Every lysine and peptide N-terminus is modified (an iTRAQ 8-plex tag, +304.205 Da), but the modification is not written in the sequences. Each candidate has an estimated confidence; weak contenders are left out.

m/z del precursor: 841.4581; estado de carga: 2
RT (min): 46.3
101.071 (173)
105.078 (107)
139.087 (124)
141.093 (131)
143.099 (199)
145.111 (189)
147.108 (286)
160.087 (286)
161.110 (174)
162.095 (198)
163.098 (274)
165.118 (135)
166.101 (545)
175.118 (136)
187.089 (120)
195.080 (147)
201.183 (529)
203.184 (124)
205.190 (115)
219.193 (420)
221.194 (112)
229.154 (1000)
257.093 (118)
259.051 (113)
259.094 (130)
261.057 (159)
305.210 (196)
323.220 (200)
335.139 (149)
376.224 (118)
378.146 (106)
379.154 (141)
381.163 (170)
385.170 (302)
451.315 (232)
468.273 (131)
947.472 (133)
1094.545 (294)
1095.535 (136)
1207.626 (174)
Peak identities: 229.154 -> y2+ +PL, 376.224 -> y3+ +F, 468.273 -> b1+ +Y, 947.472 -> b6+, 1094.545 -> b7+ +F, 1207.626 -> b8+ +L, 305.210 -> intact tag
First choice: YSTFSGFLVFPL (secure, 99%)
Mods: only the fixed ones
Molecular formula: C77[13C]7H120N15[15N]O20
Monoisotopic mass: 1680.9070 Da
Precursor error: -3.2 ppm
Matched intensity: 24%
Cleavages seen: 6 of 11
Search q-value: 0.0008

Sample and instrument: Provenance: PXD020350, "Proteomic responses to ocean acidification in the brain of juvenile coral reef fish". The sample was sourced from Acanthochromis polyacanthus. Sample details: material: whole brain; time: juvenile, 5 weeks old; extract: protein, tryptic peptides, SCX fractionated; mixed channels: control and elevated CO2 (short-term, long-term, inter-generational) for sensitive and tolerant parental phenotypes. The digestion used trypsin. Analysis was carried out on Q Exactive HF.